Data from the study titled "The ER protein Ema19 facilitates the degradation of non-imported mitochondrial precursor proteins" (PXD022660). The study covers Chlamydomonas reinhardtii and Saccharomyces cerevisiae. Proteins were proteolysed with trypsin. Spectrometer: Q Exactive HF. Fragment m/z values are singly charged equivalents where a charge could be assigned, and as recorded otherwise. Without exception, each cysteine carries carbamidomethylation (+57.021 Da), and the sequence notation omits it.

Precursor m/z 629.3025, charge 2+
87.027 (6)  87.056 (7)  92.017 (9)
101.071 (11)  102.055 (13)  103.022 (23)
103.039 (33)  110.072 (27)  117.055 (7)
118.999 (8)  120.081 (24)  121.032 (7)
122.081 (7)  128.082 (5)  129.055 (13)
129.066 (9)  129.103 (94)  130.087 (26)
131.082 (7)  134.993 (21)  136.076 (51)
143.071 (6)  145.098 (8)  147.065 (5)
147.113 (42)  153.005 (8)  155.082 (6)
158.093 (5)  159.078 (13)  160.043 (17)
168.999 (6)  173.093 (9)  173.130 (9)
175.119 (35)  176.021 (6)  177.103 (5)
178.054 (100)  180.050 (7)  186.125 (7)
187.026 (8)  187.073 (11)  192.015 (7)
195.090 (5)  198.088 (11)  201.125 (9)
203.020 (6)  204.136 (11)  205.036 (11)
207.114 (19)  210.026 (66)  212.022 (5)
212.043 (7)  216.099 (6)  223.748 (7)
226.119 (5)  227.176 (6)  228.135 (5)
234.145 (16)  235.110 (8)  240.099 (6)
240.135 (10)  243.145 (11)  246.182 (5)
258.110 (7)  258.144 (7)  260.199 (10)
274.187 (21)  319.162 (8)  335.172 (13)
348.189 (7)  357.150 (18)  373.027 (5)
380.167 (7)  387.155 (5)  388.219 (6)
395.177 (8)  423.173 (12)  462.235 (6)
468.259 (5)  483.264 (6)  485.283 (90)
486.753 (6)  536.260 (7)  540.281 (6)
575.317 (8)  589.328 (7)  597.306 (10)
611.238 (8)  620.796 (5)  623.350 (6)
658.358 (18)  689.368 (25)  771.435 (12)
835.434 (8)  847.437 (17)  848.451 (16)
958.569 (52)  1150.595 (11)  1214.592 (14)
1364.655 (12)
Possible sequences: {"[+43.0058]-ANGHLM[+15.9949]LNNSK": "low, 40%"}
Explained peaks: 87.056 -> a1, 110.072 -> imm H, 129.103 -> y1-H2O, 130.087 -> y1-NH3, 147.113 -> y1, 234.145 -> y2, 348.189 -> y3, 395.177 -> a4, 423.173 -> b4, 462.235 -> y4, 486.753 -> y8^2, 536.260 -> b5, 575.317 -> y5, 597.306 -> parent-CH4SO^2, 620.796 -> parent-NH3^2, 658.358 -> y6-CH4SO, 771.435 -> y7-CH4SO, 835.434 -> y7